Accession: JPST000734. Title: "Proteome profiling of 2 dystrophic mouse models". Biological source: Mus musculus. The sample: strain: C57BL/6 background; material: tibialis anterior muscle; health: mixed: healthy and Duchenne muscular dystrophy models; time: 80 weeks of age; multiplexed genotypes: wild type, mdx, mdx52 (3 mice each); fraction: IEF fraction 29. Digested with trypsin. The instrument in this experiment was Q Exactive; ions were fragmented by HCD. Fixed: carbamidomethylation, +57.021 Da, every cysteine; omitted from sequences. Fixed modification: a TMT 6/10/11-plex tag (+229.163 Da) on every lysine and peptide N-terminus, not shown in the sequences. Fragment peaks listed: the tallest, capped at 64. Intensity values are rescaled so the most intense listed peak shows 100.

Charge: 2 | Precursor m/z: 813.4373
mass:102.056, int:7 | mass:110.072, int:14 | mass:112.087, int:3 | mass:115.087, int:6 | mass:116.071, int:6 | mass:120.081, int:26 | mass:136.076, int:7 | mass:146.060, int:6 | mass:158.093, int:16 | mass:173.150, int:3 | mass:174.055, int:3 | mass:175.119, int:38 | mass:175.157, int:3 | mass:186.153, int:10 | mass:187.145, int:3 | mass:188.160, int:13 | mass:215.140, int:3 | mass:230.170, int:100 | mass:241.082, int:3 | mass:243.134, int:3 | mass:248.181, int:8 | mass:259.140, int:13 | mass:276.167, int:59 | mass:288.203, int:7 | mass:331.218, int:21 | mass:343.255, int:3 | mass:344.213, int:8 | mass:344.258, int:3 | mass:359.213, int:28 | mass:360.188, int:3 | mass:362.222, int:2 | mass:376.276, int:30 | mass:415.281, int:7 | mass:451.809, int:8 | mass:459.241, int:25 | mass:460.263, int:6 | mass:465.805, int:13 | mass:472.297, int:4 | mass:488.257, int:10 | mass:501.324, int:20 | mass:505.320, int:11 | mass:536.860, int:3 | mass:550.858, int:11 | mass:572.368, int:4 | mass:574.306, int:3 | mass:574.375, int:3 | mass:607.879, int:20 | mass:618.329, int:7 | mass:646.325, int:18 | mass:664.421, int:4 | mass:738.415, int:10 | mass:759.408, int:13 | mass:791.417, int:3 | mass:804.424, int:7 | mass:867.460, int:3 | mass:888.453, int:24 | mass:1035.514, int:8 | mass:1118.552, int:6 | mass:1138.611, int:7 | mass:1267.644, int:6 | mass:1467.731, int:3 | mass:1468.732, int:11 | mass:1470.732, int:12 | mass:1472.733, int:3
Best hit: EEGTLEFTLTTR - 99%
Formula: C68[13C]4H117N16[15N]O25
Theoretical neutral mass: 1624.8511 Da
Matched intensity: 60%
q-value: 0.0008
From protein: Chondroitin sulfate proteoglycan 4 (Cspg4, Q8VHY0)
Residues: 223-234
Species: Mus musculus
Observed mass: 1624.860 Da
Fragment ions: y1 175.119 | y2 276.167 | y6 738.415 | y7 867.460 | y10 1138.611 | y11 1267.644 | b1 359.213 | b2 488.257 | b4 646.325 | b5 759.408 | b6 888.453 | b7 1035.514 | y1-NH3 158.093 | y2-NH3 259.140 | y3-NH3 360.188 | b8-H2O 1118.552 | a1 331.218 | a2 460.263 | a4 618.329 | p-H2O²⁺ 804.424 | internal-TL-CO 187.145 | internal-TL 215.140 | internal-LE 243.134 | E immonium 102.056 | R-NH3 immonium 112.087 | F immonium 120.081 | cleaved tag 230.170